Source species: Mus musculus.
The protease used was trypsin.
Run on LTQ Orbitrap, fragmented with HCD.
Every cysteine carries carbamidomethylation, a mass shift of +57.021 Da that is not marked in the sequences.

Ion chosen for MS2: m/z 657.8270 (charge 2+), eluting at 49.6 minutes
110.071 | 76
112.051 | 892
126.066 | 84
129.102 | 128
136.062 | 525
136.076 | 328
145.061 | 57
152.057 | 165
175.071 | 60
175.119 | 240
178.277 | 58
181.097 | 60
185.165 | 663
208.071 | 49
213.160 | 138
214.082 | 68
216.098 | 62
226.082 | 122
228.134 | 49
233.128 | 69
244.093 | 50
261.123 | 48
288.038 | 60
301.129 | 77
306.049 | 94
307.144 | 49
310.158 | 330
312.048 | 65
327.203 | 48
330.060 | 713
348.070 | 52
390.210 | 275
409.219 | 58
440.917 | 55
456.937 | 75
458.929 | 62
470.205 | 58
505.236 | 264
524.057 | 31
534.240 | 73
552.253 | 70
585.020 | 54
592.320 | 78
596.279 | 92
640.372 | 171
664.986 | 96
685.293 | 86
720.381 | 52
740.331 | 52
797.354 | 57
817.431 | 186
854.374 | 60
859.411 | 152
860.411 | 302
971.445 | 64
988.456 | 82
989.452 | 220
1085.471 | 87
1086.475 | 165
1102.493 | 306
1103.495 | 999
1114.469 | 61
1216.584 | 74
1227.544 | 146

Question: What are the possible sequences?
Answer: VINEK(bio)DSQR, 0.90

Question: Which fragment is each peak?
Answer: y1+ = 175.119; a2+ = 185.165; b2+ = 213.160; b3+ = 327.203; y3+ = 390.210; y4+ = 505.236; K(bio)DSQ internal = 685.293; y5+ = 859.411; y6+ = 988.456; y7-NH3+ = 1085.471; y7+ = 1102.493

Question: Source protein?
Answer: Deoxynucleotidyltransferase terminal-interacting protein 2 (Dnttip2, Q8R2M2), residues 313 to 321.